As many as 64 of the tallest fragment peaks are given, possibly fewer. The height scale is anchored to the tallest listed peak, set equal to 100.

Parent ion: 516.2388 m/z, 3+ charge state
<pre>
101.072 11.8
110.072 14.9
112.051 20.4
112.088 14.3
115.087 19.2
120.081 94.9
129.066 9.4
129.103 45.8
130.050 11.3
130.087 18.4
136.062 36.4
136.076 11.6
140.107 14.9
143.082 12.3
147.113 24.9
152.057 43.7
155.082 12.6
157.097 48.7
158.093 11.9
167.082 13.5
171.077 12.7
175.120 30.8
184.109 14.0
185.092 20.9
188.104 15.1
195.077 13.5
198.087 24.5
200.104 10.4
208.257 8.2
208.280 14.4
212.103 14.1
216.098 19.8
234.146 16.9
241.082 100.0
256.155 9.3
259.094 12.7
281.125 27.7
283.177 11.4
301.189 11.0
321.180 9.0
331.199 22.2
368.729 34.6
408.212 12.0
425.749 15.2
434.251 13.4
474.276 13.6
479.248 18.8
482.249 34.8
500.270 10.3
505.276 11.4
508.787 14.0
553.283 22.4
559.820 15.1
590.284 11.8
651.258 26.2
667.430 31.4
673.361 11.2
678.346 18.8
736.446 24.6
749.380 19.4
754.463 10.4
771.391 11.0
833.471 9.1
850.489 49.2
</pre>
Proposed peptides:
1. RQS(ph)QAFAAQASSSK (firm)
Calculated monoisotopic mass: 1545.6937 Da
Mass error: +0.6 ppm
Intensity explained: 31%
Organism: Neurospora crassa
Order not shown by the fragments: R1-A5, A8-Q9
Peak assignments: y1+ (147.113), y2+ (234.146), y3+ (321.180), y4+ (408.212), y5+ (479.248), y7+ (678.346), y8+ (749.380), b5+ (651.258), y1-H2O+ (129.103), y1-NH3+ (130.087), y6-NH3+ (590.284), b4-H3PO4+ (482.249), b5-H3PO4+ (553.283), b7-H3PO4+ (771.391), imm. Q (101.072), imm. R-NH3 (112.088), imm. F (120.081)

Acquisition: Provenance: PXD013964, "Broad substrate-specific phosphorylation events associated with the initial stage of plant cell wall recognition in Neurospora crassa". The biological material was derived from Neurospora crassa. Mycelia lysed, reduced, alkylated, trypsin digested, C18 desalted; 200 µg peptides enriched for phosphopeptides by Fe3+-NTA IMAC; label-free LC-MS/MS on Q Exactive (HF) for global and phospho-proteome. The sample: strain: FGSC 2489; genotype: wild type; medium: Vogel's salts, pre-grown on 2% sucrose; treatment: D-xylose; dose: 2 mM; time: 2 minute; extract: IMAC phosphopeptide enrichment. Proteins were cut into peptides with trypsin.